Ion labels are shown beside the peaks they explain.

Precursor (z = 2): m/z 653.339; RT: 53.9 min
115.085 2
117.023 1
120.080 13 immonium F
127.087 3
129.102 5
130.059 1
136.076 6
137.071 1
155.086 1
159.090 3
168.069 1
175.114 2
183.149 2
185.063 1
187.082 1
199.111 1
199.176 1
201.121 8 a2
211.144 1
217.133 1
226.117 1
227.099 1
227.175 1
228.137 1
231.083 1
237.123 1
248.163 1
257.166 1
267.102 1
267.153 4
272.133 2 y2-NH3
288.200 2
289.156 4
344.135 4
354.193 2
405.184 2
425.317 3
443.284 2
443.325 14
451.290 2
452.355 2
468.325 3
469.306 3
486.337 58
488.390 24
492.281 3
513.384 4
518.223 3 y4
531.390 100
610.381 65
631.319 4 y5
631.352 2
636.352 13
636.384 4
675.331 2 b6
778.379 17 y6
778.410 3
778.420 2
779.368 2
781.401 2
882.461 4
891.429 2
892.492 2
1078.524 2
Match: DLDAIFLNDNR
Reliability: 0.75
Other possibilities: something else [0.25]
Precursor neutral mass: 1304.663 Da

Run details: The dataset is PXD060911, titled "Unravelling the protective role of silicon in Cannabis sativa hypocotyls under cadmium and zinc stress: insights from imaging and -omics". Organism of origin: Cannabis sativa. Sample conditions: material: hypocotyl; treatment: cadmium + silicon. Proteolytic enzyme: trypsin. Acquired on TripleTOF 6600 with CID.